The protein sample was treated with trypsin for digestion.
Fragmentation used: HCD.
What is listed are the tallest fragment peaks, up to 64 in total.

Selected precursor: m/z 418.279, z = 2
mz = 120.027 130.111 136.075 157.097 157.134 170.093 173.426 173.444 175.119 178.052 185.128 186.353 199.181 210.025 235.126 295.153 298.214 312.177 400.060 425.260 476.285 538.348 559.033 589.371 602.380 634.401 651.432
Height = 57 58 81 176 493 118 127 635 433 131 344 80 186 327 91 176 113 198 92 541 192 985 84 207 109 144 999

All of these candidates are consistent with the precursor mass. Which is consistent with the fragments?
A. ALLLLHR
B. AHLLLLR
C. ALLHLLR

Chosen: A (ALLLLHR). The counts of b and y ions that match are 7 for A, 1 for B and 5 for C.

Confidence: confident
What each peak is:
* 175.119 = y1
* 312.177 = y2
* 425.260 = y3
* 538.348 = y4
* 651.432 = y5
* 185.128 = b2
* 298.214 = b3
* 295.153 = y2-17
* 634.401 = y5-17
* 157.134 = a2